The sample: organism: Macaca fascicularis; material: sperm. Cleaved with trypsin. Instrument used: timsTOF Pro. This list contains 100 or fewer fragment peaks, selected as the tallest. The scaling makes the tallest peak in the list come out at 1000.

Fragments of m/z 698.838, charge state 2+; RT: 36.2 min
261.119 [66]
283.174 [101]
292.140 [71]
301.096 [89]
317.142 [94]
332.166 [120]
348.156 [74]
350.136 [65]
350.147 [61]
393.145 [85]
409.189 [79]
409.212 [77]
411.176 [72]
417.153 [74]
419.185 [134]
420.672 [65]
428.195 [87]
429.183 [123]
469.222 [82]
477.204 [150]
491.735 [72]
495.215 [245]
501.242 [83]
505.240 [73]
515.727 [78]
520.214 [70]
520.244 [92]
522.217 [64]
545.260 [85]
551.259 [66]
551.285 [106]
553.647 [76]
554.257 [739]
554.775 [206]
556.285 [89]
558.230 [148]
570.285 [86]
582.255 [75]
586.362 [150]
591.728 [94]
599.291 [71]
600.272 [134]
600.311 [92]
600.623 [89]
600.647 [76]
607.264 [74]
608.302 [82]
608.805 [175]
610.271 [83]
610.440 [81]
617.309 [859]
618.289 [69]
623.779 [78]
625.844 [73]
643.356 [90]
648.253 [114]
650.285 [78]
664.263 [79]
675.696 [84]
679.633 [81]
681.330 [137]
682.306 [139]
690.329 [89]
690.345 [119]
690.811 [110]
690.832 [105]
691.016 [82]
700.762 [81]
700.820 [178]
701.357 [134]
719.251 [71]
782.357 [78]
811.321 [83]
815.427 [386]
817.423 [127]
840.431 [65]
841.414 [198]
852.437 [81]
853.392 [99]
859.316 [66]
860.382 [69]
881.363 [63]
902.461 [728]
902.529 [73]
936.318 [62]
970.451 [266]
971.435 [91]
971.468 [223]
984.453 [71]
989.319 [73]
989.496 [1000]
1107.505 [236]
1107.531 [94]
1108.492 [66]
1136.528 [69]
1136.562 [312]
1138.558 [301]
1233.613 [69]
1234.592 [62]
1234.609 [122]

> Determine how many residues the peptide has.
13 residues.

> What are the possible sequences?
YPFSSGGDNAILR, very strong

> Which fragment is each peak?
m/z 586.36: y5
m/z 815.43: y8
m/z 902.46: y9
m/z 989.50: y10
m/z 1136.56: y11
m/z 1233.61: y12
m/z 617.31: y12²⁺
m/z 261.12: b2
m/z 495.22: b4
m/z 582.26: b5
m/z 811.32: b8
m/z 971.47: y10-H2O
m/z 608.30: y12-H2O²⁺
m/z 608.81: y12-NH3²⁺
m/z 477.20: b4-H2O
m/z 554.26: a5
m/z 690.33: prec-NH3²⁺
m/z 690.83: prec-NH3²⁺ iso1

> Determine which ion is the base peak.
Identity of m/z 989.496: y10 - the last 10 residues (SSGGDNAILR), charge 1+.

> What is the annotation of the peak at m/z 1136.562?
The annotation at m/z 1136.562 is y11, which stands for the last 11 residues (FSSGGDNAILR), charge 1+.

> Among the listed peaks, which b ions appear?
b2, b4, b5 and b8.